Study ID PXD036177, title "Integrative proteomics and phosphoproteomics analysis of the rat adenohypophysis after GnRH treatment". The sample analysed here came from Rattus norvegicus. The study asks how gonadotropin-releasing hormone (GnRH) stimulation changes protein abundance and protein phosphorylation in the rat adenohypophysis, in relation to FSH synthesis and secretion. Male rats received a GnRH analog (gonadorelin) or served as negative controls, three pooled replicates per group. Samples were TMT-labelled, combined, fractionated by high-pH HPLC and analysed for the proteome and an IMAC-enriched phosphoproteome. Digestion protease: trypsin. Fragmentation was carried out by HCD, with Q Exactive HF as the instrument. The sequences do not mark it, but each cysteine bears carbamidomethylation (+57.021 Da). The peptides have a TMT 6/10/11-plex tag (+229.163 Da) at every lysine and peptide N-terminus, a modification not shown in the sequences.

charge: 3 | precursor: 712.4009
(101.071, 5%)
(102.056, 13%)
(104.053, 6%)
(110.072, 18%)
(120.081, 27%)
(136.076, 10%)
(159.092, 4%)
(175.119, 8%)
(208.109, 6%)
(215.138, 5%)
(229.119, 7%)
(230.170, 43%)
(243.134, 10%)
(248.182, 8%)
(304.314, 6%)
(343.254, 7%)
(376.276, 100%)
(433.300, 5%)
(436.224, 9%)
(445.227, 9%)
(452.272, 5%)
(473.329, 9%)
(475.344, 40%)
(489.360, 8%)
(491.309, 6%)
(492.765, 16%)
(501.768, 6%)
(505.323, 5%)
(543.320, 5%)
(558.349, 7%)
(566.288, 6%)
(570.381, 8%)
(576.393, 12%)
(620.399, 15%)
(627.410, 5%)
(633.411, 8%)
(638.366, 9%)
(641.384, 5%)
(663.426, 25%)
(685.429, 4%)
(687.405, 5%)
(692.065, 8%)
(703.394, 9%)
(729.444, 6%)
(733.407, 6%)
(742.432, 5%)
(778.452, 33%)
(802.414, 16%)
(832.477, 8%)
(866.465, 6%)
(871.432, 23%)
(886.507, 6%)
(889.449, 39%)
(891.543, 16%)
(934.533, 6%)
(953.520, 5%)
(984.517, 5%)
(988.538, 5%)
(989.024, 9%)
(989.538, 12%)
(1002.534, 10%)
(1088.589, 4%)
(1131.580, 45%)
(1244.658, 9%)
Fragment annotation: 102.056 (E immonium) | 215.138 (internal IE-CO) | 229.119 (internal ID) | 230.170 (whole tag) | 243.134 (internal IE) | 343.254 (b1) | 376.276 (y1) | 475.344 (y2) | 558.349 (b4) | 576.393 (y3) | 663.426 (y4) | 778.452 (y5) | 802.414 (b6) | 871.432 (b7-H2O) | 889.449 (b7) | 891.543 (y6) | 984.517 (b8-H2O) | 1002.534 (b8) | 1131.580 (b9) | 1244.658 (b10)
Suggested sequence: ISGAEDSIEIIDSTVK, probability 70%; else ISGAEDSLEIIDSTVK, probability 25%